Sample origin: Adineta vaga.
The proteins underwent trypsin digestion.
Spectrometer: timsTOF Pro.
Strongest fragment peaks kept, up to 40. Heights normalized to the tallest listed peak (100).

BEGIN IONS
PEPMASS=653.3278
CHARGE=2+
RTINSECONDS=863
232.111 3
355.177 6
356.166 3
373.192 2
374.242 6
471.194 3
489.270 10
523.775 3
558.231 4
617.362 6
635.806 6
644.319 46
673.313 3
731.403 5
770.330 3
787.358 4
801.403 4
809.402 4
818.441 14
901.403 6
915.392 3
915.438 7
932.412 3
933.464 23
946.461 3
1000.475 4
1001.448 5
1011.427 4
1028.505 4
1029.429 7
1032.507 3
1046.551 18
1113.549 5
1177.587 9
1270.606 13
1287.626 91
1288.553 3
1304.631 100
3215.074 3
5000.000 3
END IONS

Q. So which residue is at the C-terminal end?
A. Lysine [K].

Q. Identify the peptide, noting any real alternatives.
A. QMLDSNKDNLK
Certainty: 99%
Other candidates: none in contention

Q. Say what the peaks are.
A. 232.111: a2; 355.177: b3-18; 356.166: b3-17; 373.192: b3; 374.242: y3; 471.194: b4-17; 489.270: y4; 523.775: y9^2; 558.231: b5-17; 617.362: y5; 644.319: parent-18^2; 731.403: y6; 801.403: y7-17; 818.441: y7; 915.392: b8-17; 915.438: y8-18; 932.412: b8; 933.464: y8; 1029.429: b9-17; 1046.551: y9; 1177.587: y10

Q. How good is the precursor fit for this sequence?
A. m/z (calc) = 653.3270; error = +1.2 ppm.

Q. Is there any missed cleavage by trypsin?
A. The missed-cleavage count is 1, with no cut after K7.

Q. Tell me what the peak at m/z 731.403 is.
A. The peak at m/z 731.403 is y6: the last 6 residues (NKDNLK), charge 1+.